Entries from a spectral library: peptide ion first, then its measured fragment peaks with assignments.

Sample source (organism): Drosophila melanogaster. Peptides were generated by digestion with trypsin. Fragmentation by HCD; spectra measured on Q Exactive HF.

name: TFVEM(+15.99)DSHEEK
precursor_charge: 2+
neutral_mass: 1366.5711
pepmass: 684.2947
Mz: [120.081,126.217,129.103,130.086,147.113,154.240,175.120,201.122,219.553,219.581,221.085,221.129,225.044,229.118,239.094,249.124,258.143,274.225,276.158,288.204,341.018,346.445,355.070,359.028,371.450,418.993,429.089,472.278,502.190,629.288,744.318,827.350,851.121,891.353,938.409,956.401,1020.390,1055.461,1119.466,1315.905]
h: [58,41,57,42,66,45,50,38,359,324,37,1000,51,39,48,531,36,44,49,48,119,36,190,364,35,42,228,171,58,60,60,50,38,129,40,129,140,187,123,42]
ion: ["imm. F",null,"y1-H2O","y1-NH3","y1",null,null,"internal VE-CO",null,null,null,"a2",null,"internal VE",null,"b2","y2-H2O",null,"y2",null,null,null,null,null,null,null,null,null,"y8-NH3(2+)","y5","y6","y7-CH4SO",null,"y7",null,"y8-CH4SO","y8","y9-CH4SO","y9",null]
Est. probability: 0.99

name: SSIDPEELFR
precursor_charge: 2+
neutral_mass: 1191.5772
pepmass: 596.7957
Mz: [86.097,102.055,110.072,120.081,129.066,136.076,147.076,173.129,175.072,175.119,219.715,219.742,227.103,229.118,233.092,235.108,251.103,251.151,253.092,263.102,270.108,270.145,279.097,394.124,395.708,435.274,488.319,564.316,587.387,675.359,693.357,702.415,789.448,790.409,801.490,822.427,905.440,916.506,1018.514,1031.534]
h: [756,79,87,62,64,440,145,60,167,162,83,132,65,111,81,119,86,75,109,103,167,135,99,170,278,72,91,162,141,86,83,271,61,1000,107,69,243,207,56,84]
ion: ["imm. L/I","imm. E",null,"imm. F",null,null,"a2",null,"b2","y1",null,null,"internal PE","internal ID",null,null,null,null,null,null,null,"b3-H2O",null,null,"y6(2+)","y3",null,"y4",null,null,"y5",null,null,"y6",null,null,"y7",null,"y8",null]
Est. probability: 0.99

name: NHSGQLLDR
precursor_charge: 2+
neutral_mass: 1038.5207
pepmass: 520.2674
Mz: [73.048,84.081,86.097,91.058,110.072,129.102,130.086,147.113,149.045,167.056,168.056,175.119,207.088,219.925,219.952,224.114,235.082,252.109,262.118,281.052,299.062,301.059,344.976,345.976,346.973,360.028,403.229,415.037,416.037,417.035,454.241,463.246,468.236,494.236,502.748,503.241,511.755,516.315,701.394,788.428]
h: [126,380,207,103,447,437,85,127,269,306,77,511,108,242,111,135,704,840,128,200,826,265,139,147,80,133,86,103,162,86,156,206,114,289,199,309,229,87,433,1000]
ion: [null,null,"imm. L/I",null,"imm. H",null,null,null,null,null,null,"y1",null,null,null,"a2","b2-NH3","b2",null,null,null,null,null,null,null,null,"y3",null,null,null,"y8-H2O(2+)","y8(2+)",null,null,null,null,"p-NH3(2+)","y4","y6","y7"]
Est. probability: 0.99